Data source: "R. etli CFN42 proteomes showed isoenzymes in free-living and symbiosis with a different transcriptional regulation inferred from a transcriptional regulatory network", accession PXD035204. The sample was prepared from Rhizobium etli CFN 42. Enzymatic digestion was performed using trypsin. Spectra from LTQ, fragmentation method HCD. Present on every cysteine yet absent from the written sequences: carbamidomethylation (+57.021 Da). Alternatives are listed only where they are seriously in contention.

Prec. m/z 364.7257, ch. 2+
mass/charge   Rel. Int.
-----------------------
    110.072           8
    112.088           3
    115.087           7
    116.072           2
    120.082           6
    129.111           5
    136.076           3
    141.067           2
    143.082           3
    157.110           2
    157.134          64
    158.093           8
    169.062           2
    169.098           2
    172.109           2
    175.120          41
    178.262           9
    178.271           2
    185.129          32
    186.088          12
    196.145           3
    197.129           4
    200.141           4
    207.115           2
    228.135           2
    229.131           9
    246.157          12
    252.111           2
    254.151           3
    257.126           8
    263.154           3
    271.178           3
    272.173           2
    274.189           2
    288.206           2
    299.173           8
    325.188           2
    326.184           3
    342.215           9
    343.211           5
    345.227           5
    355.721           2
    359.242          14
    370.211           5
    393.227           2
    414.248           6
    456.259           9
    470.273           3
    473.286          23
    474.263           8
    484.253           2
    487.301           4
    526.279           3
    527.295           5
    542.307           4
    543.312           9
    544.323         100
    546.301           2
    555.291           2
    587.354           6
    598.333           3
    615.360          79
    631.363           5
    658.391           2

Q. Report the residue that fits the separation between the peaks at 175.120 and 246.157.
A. The two peaks differ by 71.037; this matches alanine (A), residue mass 71.037.

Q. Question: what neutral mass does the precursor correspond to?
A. 727.437 Da [(m/z − 1.00728) × 2].

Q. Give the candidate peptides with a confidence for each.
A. LAANIAR
Reliability: 0.99

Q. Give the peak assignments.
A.
175.120 → y1+
246.157 → y2+
359.242 → y3+
473.286 → y4+
544.323 → y5+
615.360 → y6+
185.129 → b2+
370.211 → b4+
157.110 → y1-H2O+
158.093 → y1-NH3+
229.131 → y2-NH3+
342.215 → y3-NH3+
456.259 → y4-NH3+
527.295 → y5-NH3+
598.333 → y6-NH3+
157.134 → a2+
355.721 → parent-H2O++
115.087 → int AA-CO
143.082 → int AA
186.088 → int AN
200.141 → int NI-CO
228.135 → int NI
257.126 → int AAN
299.173 → int ANI
112.088 → imm(R-NH3)

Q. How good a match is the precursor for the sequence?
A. Theoretical m/z = 364.7243, thus error = +3.8 ppm.

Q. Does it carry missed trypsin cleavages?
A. No missed cleavages.

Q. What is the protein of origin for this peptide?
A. Amino acid processing protein (RHE_PE00381, Q2K122), residues 31 to 37.